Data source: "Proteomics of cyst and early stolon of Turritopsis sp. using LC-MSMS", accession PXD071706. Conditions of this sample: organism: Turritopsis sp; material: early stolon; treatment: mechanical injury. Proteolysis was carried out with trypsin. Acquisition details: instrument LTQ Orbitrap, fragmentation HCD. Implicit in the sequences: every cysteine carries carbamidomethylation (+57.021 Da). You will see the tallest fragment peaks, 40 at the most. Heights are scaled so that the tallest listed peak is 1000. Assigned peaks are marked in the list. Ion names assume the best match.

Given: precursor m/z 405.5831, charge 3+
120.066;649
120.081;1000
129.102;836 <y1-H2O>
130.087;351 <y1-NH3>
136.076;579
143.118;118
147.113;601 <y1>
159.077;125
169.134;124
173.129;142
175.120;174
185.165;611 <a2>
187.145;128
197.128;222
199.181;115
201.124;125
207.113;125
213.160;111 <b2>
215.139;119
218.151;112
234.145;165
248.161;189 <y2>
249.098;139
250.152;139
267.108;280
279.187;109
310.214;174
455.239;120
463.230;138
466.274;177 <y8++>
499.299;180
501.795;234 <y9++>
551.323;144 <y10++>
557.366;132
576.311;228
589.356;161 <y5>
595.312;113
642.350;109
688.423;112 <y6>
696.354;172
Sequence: LVADKVEVITK - high, 99%
Modifications: none | Calculated mass: 1213.7282 Da | Precursor mass error: -0.6 ppm | Backbone bonds with an ion: 7 of 10 | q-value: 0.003 | Order taken from the database: D4-K5, E7-I9